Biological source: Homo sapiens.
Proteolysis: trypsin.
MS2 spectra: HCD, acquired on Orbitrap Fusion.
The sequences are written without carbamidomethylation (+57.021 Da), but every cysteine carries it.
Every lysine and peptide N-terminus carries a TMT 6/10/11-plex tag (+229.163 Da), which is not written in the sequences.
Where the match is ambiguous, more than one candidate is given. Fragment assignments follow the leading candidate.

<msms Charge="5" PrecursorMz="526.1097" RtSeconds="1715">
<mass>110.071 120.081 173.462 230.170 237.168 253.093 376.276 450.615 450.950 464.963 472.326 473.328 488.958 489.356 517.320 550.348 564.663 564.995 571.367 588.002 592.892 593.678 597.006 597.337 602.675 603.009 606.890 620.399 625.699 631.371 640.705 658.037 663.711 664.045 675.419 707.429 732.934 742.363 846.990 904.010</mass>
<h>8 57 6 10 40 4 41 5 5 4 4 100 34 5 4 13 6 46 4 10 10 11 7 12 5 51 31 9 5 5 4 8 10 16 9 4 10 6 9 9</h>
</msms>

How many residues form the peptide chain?
Length: 17 residues.

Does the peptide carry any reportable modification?
No, nothing to report.

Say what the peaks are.
y1 +K at 376.276; y2 +P at 473.328; y2^2 at 237.168; y3 +F at 620.399; y4 +S at 707.429; b3 +IID at 571.367; b6^2 +KNG at 550.348; b7^2 +I at 606.890; b8^2 +H at 675.419; b8^3 at 450.615; b9^2 +D at 732.934; b9^3 at 488.958; b11^2 +LD at 846.990; b11^3 at 564.995; b12^2 +N at 904.010; b12^3 at 603.009; b13^3 +I at 640.705; internal HD at 253.093; H immonium at 110.071; F immonium at 120.081; intact tag at 230.170; b8^3 13C at 450.950

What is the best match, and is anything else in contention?
* IIDKNGIHDLDNISFPK: 99%

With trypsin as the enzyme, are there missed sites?
The missed-cleavage count is 1, with no cut after K4.

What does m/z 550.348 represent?
The m/z 550.348 peak is b6^2, meaning the first 6 residues (IIDKNG), charge 2+.

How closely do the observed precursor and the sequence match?
The error is +0.9 ppm, given a calculated m/z of 526.1093.